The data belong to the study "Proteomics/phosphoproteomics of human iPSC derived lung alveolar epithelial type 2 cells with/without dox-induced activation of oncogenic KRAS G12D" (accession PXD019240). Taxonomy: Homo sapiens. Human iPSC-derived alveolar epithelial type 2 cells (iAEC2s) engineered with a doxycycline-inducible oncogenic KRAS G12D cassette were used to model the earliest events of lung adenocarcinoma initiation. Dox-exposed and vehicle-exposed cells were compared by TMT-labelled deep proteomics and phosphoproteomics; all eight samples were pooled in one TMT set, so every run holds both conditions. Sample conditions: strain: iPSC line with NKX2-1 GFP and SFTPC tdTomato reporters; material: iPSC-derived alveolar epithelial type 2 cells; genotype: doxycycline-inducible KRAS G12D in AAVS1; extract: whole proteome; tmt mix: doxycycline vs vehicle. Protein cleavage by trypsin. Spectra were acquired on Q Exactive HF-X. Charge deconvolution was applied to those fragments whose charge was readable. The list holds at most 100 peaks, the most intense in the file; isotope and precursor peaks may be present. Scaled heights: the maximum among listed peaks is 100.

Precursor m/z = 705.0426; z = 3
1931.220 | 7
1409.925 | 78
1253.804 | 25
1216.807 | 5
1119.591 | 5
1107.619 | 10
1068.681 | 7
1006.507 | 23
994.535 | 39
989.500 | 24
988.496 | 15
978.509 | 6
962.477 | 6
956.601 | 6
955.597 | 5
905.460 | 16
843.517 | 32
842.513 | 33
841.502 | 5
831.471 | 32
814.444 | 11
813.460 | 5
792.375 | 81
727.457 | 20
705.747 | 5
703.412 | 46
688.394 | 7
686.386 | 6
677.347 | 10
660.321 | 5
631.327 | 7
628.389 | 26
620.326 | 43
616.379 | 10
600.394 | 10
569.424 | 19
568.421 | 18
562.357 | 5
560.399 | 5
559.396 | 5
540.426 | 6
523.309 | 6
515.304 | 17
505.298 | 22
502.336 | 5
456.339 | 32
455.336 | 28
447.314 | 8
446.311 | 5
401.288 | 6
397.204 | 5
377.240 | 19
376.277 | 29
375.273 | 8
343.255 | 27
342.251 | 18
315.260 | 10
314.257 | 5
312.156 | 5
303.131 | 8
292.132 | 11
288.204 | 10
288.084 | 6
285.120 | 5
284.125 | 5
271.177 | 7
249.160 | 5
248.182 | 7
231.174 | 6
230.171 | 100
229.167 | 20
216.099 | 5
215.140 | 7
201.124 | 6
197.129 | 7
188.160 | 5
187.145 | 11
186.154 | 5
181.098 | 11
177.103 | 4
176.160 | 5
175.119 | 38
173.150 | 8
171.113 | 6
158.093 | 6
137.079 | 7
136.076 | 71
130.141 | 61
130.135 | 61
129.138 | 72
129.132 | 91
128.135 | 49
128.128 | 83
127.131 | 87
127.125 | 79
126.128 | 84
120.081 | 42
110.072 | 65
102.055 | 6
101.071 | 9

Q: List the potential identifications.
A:
* [+229.1629]-FQDGDLTLYQSNTILR - 0.99

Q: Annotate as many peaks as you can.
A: y1 (175.119), y2 (288.204), y3 (401.288), y4 (502.336), y5 (616.379), y6 (703.412), y7 (831.471), y8 (994.535), y9 (1107.619), b1 (377.240), b2 (505.298), b3 (620.326), b4 (677.347), b5 (792.375), b6 (905.460), b7 (1006.507), b8 (1119.591), y1-NH3 (158.093), y2-NH3 (271.177), y6-NH3 (686.386), y7-H2O (813.460), y7-NH3 (814.444), b4-NH3 (660.321), b7-H2O (988.496), a7 (978.509), int(SNT-H2O) (285.120), int(DGD) (288.084), int(SNT) (303.131), Imm-Q (101.071), Imm-F (120.081), Imm-Y (136.076), tag ion (230.171), reporter (126.128), reporter (127.125), reporter (127.131), reporter (128.128), reporter (128.135), reporter (129.132), reporter (129.138), reporter (130.135), reporter (130.141), Imm-Y M+1 (137.079), tag ion M+1 (231.174)